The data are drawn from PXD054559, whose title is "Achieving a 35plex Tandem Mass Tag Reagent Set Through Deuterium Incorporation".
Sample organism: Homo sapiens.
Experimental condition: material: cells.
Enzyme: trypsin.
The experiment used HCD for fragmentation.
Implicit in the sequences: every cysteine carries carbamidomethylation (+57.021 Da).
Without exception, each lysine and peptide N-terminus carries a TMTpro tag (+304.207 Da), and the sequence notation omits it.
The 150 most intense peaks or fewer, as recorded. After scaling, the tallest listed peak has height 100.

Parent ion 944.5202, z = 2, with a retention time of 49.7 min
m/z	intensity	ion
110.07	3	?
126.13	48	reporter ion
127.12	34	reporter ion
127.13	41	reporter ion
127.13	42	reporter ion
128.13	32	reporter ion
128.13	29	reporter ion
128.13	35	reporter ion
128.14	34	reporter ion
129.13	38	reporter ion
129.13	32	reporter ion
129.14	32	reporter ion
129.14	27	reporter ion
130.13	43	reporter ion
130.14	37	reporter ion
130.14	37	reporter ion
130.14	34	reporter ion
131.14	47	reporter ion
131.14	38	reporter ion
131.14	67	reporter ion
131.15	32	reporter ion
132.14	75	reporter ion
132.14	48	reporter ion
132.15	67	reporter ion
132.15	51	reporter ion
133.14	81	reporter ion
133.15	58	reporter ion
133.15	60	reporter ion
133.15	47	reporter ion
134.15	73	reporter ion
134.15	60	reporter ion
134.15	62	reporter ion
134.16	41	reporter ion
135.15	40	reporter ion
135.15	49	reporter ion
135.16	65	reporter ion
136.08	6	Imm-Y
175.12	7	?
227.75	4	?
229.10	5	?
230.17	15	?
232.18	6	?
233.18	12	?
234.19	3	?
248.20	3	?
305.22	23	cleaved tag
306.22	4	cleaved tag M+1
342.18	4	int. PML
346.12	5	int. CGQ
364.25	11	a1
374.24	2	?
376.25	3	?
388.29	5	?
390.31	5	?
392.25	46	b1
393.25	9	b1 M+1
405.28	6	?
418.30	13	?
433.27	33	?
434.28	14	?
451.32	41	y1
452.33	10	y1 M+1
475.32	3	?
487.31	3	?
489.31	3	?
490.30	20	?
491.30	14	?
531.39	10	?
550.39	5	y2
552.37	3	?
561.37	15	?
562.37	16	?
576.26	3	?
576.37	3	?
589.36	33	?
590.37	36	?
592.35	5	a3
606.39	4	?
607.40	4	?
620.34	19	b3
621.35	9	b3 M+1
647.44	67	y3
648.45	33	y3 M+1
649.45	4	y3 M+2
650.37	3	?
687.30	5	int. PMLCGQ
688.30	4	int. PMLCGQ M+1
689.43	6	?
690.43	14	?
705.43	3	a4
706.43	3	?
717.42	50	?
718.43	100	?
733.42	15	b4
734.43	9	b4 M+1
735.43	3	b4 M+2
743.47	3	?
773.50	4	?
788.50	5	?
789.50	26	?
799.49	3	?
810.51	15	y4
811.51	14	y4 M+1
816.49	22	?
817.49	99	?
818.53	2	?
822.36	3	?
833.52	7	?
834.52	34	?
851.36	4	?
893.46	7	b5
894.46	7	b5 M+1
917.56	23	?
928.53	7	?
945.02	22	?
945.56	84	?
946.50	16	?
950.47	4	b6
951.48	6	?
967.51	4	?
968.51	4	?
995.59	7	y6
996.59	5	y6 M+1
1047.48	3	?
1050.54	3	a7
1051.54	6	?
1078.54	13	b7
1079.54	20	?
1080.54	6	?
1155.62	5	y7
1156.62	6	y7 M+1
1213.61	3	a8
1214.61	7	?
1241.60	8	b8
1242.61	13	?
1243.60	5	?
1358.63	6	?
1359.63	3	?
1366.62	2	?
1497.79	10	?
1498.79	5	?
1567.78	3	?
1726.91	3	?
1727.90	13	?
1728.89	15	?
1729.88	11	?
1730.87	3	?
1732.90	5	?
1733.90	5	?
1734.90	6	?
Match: SPMLCGQYPVK [99%]
Theoretical neutral mass: 1887.0244 Da
Intensity explained: 67%
Bond coverage: 9 of 10
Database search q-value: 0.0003
Precursor neutral mass: 1887.026 Da
Residues whose order the peaks leave open: P2-M3